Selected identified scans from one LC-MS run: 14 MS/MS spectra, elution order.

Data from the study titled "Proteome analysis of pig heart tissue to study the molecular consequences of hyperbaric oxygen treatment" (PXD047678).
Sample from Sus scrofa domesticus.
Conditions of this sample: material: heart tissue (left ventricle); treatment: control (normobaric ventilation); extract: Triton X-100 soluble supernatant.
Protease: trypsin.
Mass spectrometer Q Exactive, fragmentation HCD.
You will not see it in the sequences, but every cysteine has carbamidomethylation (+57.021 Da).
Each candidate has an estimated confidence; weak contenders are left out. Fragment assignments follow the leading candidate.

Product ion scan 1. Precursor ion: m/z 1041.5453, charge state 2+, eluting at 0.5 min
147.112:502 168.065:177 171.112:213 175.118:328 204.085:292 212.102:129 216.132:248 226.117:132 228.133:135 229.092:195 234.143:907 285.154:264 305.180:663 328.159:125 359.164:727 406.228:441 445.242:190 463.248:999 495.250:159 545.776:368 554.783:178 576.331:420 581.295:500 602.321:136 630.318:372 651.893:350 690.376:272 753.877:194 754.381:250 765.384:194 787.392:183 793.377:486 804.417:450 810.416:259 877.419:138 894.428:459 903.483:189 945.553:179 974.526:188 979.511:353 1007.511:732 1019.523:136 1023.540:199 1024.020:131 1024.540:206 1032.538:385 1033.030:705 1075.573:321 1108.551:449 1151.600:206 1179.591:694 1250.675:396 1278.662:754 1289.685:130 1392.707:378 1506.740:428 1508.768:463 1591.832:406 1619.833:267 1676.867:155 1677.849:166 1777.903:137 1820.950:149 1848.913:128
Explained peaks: y(1) 147.112 | int GL 171.112 | y(2)-H2O 216.132 | int NL 228.133 | int NN 229.092 | y(2) 234.143 | int AVN 285.154 | y(3) 305.180 | int VNN 328.159 | b(3) 359.164 | y(4) 406.228 | y(5)-H2O 445.242 | y(5) 463.248 | b(10)-H2O(2+) 545.776 | b(10)(2+) 554.783 | y(6) 576.331 | b(11)-H2O(2+) 581.295 | a(6) 602.321 | b(6) 630.318 | y(7) 690.376 | b(14)(2+) 753.877 | b(14)(2+) 13C 754.381 | a(7) 765.384 | y(8)-NH3 787.392 | b(7) 793.377 | y(8) 804.417 | b(15)(2+) 810.416 | b(8) 894.428 | y(9) 903.483 | y(10) 974.526 | a(9) 979.511 | b(9) 1007.511 | prec-H2O(2+) 1032.538 | prec-NH3(2+) 1033.030 | y(11) 1075.573 | b(10) 1108.551 | a(11) 1151.600 | b(11) 1179.591 | a(12) 1250.675 | b(12) 1278.662 | y(13) 1289.685 | b(13) 1392.707 | b(14) 1506.740 | a(15) 1591.832 | b(15) 1619.833 | b(16) 1676.867 | b(17) 1777.903 | y(18)-H2O 1820.950 | b(18) 1848.913
Best candidate: RSDTGLYTITAVNNLGTASK
Confidence in the match: very high
Mods: none
Monoisotopic mass: 2081.0753 Da
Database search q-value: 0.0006
Neutral mass: 2081.076 Da

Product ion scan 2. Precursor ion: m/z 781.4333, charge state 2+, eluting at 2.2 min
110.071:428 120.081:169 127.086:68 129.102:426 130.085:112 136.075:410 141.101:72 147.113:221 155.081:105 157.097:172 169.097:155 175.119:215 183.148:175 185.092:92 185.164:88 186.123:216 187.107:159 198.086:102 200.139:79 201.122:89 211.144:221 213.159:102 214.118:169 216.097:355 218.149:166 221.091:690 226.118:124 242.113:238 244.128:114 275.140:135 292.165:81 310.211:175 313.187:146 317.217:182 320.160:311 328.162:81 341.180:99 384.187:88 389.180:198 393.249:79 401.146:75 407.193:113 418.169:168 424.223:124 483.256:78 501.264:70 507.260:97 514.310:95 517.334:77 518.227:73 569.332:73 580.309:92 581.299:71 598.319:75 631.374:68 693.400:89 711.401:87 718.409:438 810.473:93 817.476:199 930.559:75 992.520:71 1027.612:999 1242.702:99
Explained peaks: y(1)-H2O 129.102 | y(1)-NH3 130.085 | Imm-Y 136.075 | y(1) 147.113 | int GV 157.097 | int VS-H2O 169.097 | int PL-CO 183.148 | int LV-CO 185.164 | int VS 187.107 | int SQ-H2O 198.086 | y(2)-H2O 200.139 | y(2)-NH3 201.122 | int PL 211.144 | int LV 213.159 | int SQ 216.097 | y(2) 218.149 | b(2) 221.091 | int QP 226.118 | int GVS 244.128 | a(3) 292.165 | int PLV 310.211 | y(3) 317.217 | b(3) 320.160 | b(4)-H2O 389.180 | b(4) 407.193 | y(10)(2+) 514.310 | y(5) 517.334 | b(5)-NH3 518.227 | y(11)-H2O(2+) 569.332 | int PLVSNS 598.319 | y(6) 631.374 | y(7) 718.409 | y(8) 817.476 | y(9) 930.559 | y(10) 1027.612 | y(12) 1242.702
Best candidate: YGVSQPLVSNSIVAK
Confidence in the match: very high
Mods: none
Monoisotopic mass: 1560.8512 Da
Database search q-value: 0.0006
Neutral mass: 1560.852 Da

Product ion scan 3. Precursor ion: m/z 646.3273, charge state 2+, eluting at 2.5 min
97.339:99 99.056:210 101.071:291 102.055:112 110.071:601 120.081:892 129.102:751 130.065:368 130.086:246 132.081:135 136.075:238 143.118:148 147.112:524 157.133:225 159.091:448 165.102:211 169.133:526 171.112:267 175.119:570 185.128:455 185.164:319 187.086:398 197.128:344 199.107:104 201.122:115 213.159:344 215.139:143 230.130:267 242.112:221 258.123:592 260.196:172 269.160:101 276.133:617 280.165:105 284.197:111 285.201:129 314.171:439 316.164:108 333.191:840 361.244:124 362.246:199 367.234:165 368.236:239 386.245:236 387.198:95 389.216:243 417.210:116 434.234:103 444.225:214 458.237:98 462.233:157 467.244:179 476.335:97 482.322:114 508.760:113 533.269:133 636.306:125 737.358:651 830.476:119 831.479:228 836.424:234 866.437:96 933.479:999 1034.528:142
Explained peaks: Imm-W 159.091 | y(1) 175.119 | a(2) 230.130 | b(2) 258.123 | y(8)-H2O(2+) 458.237 | y(8)(2+) 467.244 | y(9)-H2O(2+) 508.760 | y(5) 636.306 | y(6) 737.358 | y(7) 836.424 | y(8) 933.479 | y(9) 1034.528
Best candidate: AWTPVTCTVTR
Confidence in the match: very high
Mods: only the fixed ones
Monoisotopic mass: 1290.6391 Da
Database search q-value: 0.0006
Neutral mass: 1290.640 Da

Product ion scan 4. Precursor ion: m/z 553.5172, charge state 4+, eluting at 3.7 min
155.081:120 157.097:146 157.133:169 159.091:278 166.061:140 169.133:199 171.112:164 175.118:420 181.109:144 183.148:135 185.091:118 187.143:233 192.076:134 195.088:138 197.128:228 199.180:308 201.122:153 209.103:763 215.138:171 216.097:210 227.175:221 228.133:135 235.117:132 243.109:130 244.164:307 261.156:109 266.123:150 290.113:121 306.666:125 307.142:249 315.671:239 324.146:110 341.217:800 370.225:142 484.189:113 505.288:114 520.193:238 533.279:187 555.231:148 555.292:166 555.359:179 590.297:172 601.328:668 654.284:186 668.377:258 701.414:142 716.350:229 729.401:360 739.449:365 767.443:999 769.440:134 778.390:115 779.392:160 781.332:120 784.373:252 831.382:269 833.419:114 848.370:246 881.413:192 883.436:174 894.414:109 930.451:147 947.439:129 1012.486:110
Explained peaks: Imm-W 159.091 | y(2)-NH3 290.113 | y(2) 307.142 | y(5)-CH4SO 590.297 | y(5) 654.284 | y(13)(2+) 716.350 | b(15)(2+) 779.392 | y(7)-CH4SO 784.373 | b(8)-H2O 833.419 | y(7) 848.370 | y(8)-CH4SO 883.436 | y(8) 947.439 | y(9)-CH4SO 1012.486
Best candidate: AGLTNWHAGNIEVGHSM[+15.9949]ICK
Confidence in the match: high
Mods: oxidation on M17
Monoisotopic mass: 2210.0361 Da
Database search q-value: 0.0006
Neutral mass: 2210.040 Da

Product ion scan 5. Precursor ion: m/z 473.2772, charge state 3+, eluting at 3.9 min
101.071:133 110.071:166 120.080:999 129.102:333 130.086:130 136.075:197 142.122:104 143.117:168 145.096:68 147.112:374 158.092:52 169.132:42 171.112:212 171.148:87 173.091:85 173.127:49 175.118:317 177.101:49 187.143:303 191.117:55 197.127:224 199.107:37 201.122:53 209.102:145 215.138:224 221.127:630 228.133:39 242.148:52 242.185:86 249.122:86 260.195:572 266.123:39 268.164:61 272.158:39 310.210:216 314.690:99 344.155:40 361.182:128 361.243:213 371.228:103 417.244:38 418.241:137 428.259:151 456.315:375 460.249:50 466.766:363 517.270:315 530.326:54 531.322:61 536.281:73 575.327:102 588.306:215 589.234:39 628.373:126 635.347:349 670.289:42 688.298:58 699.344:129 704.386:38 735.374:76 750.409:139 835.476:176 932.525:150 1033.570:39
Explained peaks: Imm-H 110.071 | y(1)-NH3 158.092 | y(1) 175.118 | a(2) 187.143 | b(2)-H2O 197.127 | b(2) 215.138 | b(3)-H2O 268.164 | int TAV 272.158 | y(3) 417.244 | y(7)(2+) 418.241 | y(8)(2+) 466.766 | y(4) 530.326 | y(7) 835.476 | y(8) 932.525 | y(9) 1033.570
Best candidate: ITAVTPPAHLIER
Confidence in the match: very high
Mods: none
Monoisotopic mass: 1416.8089 Da
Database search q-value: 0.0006
Neutral mass: 1416.810 Da

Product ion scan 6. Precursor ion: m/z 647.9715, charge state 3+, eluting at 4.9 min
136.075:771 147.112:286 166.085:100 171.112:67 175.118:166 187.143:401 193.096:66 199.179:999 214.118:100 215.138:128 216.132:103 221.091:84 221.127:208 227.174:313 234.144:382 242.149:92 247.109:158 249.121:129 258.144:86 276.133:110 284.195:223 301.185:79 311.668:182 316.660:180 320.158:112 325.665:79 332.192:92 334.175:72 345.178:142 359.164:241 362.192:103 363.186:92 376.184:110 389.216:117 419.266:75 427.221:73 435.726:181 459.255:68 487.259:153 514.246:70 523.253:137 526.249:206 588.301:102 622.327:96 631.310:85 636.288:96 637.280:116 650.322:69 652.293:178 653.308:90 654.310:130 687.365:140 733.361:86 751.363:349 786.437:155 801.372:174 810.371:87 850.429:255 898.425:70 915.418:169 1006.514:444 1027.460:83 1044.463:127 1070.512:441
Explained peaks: Imm-Y 136.075 | y(1) 147.112 | y(2)-H2O 216.132 | y(2) 234.144 | b(5)-H2O(2+) 316.660 | b(5)(2+) 325.665 | y(3)-H2O 345.178 | b(3) 359.164 | y(3) 363.186 | b(6)(2+) 376.184 | b(4) 487.259 | b(8)(2+) 514.246 | y(4) 526.249 | a(5) 622.327 | y(5)-H2O 636.288 | y(5)-NH3 637.280 | b(5) 650.322 | y(5) 654.310 | b(6)-H2O 733.361 | b(6) 751.363 | y(6) 801.372 | b(7) 898.425 | y(7) 915.418 | y(8) 1044.463
Best candidate: RSDKYTFENFQYESK
Confidence in the match: very high
Mods: none
Monoisotopic mass: 1940.8905 Da
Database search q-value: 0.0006
Neutral mass: 1940.893 Da

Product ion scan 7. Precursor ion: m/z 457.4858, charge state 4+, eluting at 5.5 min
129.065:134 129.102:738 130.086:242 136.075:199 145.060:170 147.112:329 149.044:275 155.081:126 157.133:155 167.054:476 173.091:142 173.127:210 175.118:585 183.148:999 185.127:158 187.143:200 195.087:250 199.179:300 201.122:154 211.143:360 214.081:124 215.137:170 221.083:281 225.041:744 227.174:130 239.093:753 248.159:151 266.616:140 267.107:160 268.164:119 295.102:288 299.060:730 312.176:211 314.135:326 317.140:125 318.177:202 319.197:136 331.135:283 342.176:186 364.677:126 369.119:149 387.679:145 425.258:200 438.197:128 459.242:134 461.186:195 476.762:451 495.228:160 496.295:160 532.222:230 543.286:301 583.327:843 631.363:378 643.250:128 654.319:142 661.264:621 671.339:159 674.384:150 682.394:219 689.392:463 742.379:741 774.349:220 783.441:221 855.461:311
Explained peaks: y(1)-H2O 129.102 | y(1)-NH3 130.086 | y(1) 147.112 | b(2) 195.087 | y(2) 248.159 | b(5)(2+) 266.616 | b(3)-H2O 314.135 | y(9)(3+) 318.177 | y(3) 319.197 | b(6)(2+) 331.135 | b(7)(2+) 387.679 | b(8)(2+) 438.197 | b(4) 461.186 | y(9)(2+) 476.762 | b(5) 532.222 | y(5) 543.286 | b(6)-H2O 643.250 | y(6)-NH3 654.319 | b(6) 661.264 | y(6) 671.339 | y(7) 742.379 | b(7) 774.349 | y(8) 855.461
Best candidate: GHHEAELTPLAQSHATK
Confidence in the match: very high
Mods: none
Monoisotopic mass: 1825.9071 Da
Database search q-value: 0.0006
Neutral mass: 1825.914 Da

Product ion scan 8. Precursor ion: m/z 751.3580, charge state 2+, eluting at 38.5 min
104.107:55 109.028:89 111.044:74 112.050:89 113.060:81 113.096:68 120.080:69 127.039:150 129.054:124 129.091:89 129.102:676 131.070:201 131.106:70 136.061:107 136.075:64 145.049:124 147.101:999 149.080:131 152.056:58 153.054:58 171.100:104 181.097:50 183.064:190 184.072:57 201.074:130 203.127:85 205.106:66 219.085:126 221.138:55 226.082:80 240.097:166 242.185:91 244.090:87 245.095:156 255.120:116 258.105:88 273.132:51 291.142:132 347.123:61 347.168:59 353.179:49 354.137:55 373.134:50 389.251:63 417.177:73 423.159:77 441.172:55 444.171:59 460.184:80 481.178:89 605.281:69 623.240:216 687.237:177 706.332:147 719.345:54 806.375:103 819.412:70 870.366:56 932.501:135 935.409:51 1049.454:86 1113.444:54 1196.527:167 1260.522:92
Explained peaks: Imm-F 120.080 | b(2) 242.185 | b(3) 389.251 | y(7)-CH4SO 806.375 | y(7) 870.366 | y(8)-CH4SO 935.409 | y(9)-CH4SO 1049.454 | y(9) 1113.444 | b(10)-NH3 1196.527 | y(10) 1260.522
Best candidate: LKFNESFAEM[+15.9949]NR
Confidence in the match: high
Mods: oxidation on M10
Monoisotopic mass: 1500.7031 Da
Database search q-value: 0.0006
Neutral mass: 1500.701 Da

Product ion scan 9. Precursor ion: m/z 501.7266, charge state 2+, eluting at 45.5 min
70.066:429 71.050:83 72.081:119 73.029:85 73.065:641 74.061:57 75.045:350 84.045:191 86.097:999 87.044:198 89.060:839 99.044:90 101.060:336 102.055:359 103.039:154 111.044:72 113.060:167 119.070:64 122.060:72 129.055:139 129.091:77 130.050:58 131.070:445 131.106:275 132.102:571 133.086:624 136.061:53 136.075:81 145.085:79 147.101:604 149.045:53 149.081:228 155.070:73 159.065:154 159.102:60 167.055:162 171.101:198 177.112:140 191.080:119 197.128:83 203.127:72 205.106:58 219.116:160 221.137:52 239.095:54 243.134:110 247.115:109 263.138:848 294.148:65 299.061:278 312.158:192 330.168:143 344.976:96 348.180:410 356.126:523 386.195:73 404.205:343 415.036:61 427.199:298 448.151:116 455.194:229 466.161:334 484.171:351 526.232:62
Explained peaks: Imm-P 70.066 | Imm-V 72.081 | Imm-T 74.061 | a(1) 84.045 | Imm-L/I 86.097 | Imm-E 102.055 | y(1) 132.102 | b(2)-H2O 191.080 | y(2)-H2O 243.134 | b(3) 356.126 | a(4) 427.199 | b(4) 455.194 | b(5) 526.232
Best candidate: [-17.0265]-QPM[+15.9949]VADTEL
Confidence in the match: very high
Mods: cyclisation to pyroglutamate on the N-terminus and oxidation on M3
Monoisotopic mass: 1001.4376 Da
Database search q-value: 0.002
Neutral mass: 1001.439 Da

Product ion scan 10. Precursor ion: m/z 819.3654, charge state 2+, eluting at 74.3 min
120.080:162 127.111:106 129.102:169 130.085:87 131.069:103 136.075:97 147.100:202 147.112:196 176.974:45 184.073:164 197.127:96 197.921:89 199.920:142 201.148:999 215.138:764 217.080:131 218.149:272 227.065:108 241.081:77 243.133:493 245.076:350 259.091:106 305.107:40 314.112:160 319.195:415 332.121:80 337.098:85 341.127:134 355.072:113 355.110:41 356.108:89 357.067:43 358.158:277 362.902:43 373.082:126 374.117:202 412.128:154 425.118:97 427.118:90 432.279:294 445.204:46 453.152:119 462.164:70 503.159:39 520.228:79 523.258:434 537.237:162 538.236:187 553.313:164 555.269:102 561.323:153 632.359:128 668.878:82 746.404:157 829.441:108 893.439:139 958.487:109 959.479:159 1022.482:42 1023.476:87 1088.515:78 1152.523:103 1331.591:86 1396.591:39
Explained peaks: y(1)-H2O 129.102 | y(1)-NH3 130.085 | y(1) 147.112 | a(2) 215.138 | y(2) 218.149 | b(2) 243.133 | y(3) 319.195 | int EDE-H2O 356.108 | b(3) 358.158 | int EDE 374.117 | y(4) 432.279 | int EM[+15.9949]NA 462.164 | int EDEE 503.159 | y(5) 561.323 | y(6) 632.359 | y(7) 746.404 | y(8)-CH4SO 829.441 | y(8) 893.439 | y(9) 1022.482 | y(12)-CH4SO 1331.591
Best candidate: LEDEEEM[+15.9949]NAELTAK
Confidence in the match: very high
Mods: oxidation on M7
Monoisotopic mass: 1636.7138 Da
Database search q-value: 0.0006
Neutral mass: 1636.716 Da

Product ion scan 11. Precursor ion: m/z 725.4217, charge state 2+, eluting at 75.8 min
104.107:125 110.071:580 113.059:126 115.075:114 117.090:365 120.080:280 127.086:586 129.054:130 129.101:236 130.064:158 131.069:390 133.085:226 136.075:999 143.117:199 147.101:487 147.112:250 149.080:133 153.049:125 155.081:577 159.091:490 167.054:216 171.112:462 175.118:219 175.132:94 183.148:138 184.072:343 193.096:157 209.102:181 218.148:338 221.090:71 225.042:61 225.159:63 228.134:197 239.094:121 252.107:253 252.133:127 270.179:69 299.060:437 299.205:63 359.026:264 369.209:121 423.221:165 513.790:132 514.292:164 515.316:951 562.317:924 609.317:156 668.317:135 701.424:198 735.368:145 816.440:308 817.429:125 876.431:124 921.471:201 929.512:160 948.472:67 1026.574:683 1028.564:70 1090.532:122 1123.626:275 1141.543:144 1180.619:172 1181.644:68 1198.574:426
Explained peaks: y(1)-H2O 129.101 | a(2) 143.117 | y(1) 147.112 | b(2) 171.112 | y(2) 218.148 | int GPP 252.133 | b(3) 270.179 | y(3)-H2O 299.205 | int PTVA 369.209 | int PPLD 423.221 | y(10)(2+) 513.790 | y(10)(2+) 13C 514.292 | y(5) 515.316 | y(11)(2+) 562.317 | int PPLDSV 609.317 | y(8) 816.440 | y(10) 1026.574 | y(11) 1123.626
Best candidate: IGVGPPLDSVPTVAK
Confidence in the match: very high
Mods: none
Monoisotopic mass: 1448.8239 Da
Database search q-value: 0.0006
Neutral mass: 1448.829 Da

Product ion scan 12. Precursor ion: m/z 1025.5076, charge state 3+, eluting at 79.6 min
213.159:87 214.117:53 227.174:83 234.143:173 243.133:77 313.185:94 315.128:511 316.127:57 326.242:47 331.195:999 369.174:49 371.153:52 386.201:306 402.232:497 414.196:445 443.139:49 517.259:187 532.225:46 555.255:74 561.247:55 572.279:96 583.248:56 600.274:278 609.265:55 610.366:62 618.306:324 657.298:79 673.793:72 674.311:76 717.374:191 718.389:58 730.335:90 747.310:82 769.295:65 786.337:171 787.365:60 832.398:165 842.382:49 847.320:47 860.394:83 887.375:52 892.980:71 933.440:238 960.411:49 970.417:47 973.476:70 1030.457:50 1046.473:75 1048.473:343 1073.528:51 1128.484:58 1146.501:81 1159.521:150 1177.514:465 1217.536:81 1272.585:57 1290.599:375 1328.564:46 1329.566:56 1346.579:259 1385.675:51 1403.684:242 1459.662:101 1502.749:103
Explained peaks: int LV 213.159 | int NV 214.117 | int LL 227.174 | y(2) 234.143 | int EL 243.133 | y(3)-H2O 313.185 | b(3) 315.128 | int LLV 326.242 | y(3) 331.195 | int DAPS 371.153 | a(4) 386.201 | y(4) 402.232 | b(4) 414.196 | y(5) 517.259 | a(5) 572.279 | b(5)-NH3 583.248 | b(5) 600.274 | y(6) 618.306 | b(6) 657.298 | y(7) 717.374 | b(7) 786.337 | y(8) 832.398 | y(9) 933.440 | b(9)-H2O 970.417 | y(10)-H2O 1030.457 | y(10) 1048.473 | b(11)-H2O 1128.484 | b(11) 1146.501 | y(11) 1177.514 | b(12) 1217.536 | y(12)-H2O 1272.585 | y(12) 1290.599 | b(13)-H2O 1328.564 | b(13)-H2O 13C 1329.566 | b(13) 1346.579 | y(13)-H2O 1385.675 | y(13) 1403.684 | b(14) 1459.662 | y(14) 1502.749
Best candidate: AENVWGETTSAAELLVLLEDTDVTDAPSK
Confidence in the match: very high
Mods: none
Monoisotopic mass: 3073.4979 Da
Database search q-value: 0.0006
Neutral mass: 3073.501 Da

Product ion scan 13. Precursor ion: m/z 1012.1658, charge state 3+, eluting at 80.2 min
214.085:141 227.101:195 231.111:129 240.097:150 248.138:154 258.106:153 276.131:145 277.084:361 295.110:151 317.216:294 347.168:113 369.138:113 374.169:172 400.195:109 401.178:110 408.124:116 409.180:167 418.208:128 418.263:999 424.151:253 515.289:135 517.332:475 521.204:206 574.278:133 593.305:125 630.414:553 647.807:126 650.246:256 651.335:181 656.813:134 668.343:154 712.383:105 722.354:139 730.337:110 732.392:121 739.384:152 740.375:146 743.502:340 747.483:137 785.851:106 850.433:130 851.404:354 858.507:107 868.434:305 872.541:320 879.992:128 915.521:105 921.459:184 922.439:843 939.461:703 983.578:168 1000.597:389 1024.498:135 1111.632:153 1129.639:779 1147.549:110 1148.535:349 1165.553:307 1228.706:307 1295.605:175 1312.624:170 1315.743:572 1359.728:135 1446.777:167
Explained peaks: int PE 227.101 | int EQ-H2O 240.097 | a(2) 248.138 | int EQ 258.106 | b(2) 276.131 | int M[+15.9949]E 277.084 | int FM[+15.9949] 295.110 | y(3) 317.216 | b(3) 347.168 | int PEF 374.169 | b(4)-H2O 400.195 | b(4)-NH3 401.178 | int M[+15.9949]EM 408.124 | int HAEA 409.180 | b(4) 418.208 | y(4) 418.263 | int EFM[+15.9949] 424.151 | y(5) 517.332 | int PEFM[+15.9949] 521.204 | b(11)-H2O(2+) 574.278 | y(6) 630.414 | b(12)-H2O(2+) 647.807 | int PEFM[+15.9949]E 650.246 | b(12)(2+) 656.813 | b(6) 668.343 | b(7)-NH3 722.354 | b(13)(2+) 730.337 | b(7) 739.384 | y(7) 743.502 | b(14)-H2O(2+) 785.851 | b(8)-NH3 851.404 | b(8) 868.434 | y(8) 872.541 | b(9)-H2O 921.459 | b(9)-NH3 922.439 | b(9) 939.461 | y(9)-NH3 983.578 | y(9) 1000.597 | y(10)-H2O 1111.632 | y(10) 1129.639 | b(11)-H2O 1147.549 | y(20)(2+) 1148.535 | b(11) 1165.553 | y(11) 1228.706 | b(12)-NH3 1295.605 | b(12) 1312.624 | y(12) 1315.743 | y(13) 1446.777
Best candidate: QFAAIHAEAPEFM[+15.9949]EMSVEQEILVTGIK
Confidence in the match: high
Mods: oxidation on M13
Monoisotopic mass: 3033.4827 Da
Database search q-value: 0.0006
Neutral mass: 3033.476 Da

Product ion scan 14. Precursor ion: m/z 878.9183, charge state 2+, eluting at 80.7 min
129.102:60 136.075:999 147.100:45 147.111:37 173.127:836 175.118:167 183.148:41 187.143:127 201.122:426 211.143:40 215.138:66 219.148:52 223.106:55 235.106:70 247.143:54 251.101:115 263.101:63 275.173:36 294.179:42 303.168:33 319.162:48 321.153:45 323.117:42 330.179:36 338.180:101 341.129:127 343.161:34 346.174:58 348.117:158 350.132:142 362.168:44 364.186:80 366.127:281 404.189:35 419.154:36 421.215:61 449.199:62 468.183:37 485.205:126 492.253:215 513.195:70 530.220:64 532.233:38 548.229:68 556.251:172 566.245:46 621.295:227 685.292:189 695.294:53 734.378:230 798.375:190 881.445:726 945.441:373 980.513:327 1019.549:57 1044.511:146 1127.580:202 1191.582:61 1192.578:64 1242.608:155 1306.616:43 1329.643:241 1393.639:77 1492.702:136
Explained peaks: Imm-Y 136.075 | a(2) 173.127 | y(1) 175.118 | b(2) 201.122 | int FV-CO 219.148 | int YS-CO 223.106 | int DF-CO 235.106 | int FV 247.143 | int YS 251.101 | int DF 263.101 | y(2)-NH3 321.153 | y(2) 338.180 | b(3)-H2O 346.174 | int YSD-H2O 348.117 | int SDF 350.132 | int DFV 362.168 | b(3) 364.186 | int YSD 366.127 | y(3)-CH4SO 421.215 | int SDFV 449.199 | y(3)-NH3 468.183 | y(4)-CH4SO 492.253 | int YSDF 513.195 | b(5)-H2O 548.229 | y(4) 556.251 | b(5) 566.245 | y(5)-CH4SO 621.295 | y(5) 685.292 | b(6)-H2O 695.294 | y(6)-CH4SO 734.378 | y(6) 798.375 | y(7)-CH4SO 881.445 | y(7) 945.441 | y(8)-CH4SO 980.513 | y(8) 1044.511 | y(9)-CH4SO 1127.580 | y(9) 1191.582 | y(9) 13C 1192.578 | y(10)-CH4SO 1242.608 | y(10) 1306.616 | y(11)-CH4SO 1329.643 | y(11) 1393.639 | y(12)-CH4SO 1492.702
Best candidate: SIYSDFVFLEAM[+15.9949]YR
Confidence in the match: very high
Mods: oxidation on M12
Monoisotopic mass: 1755.8178 Da
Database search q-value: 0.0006
Neutral mass: 1755.822 Da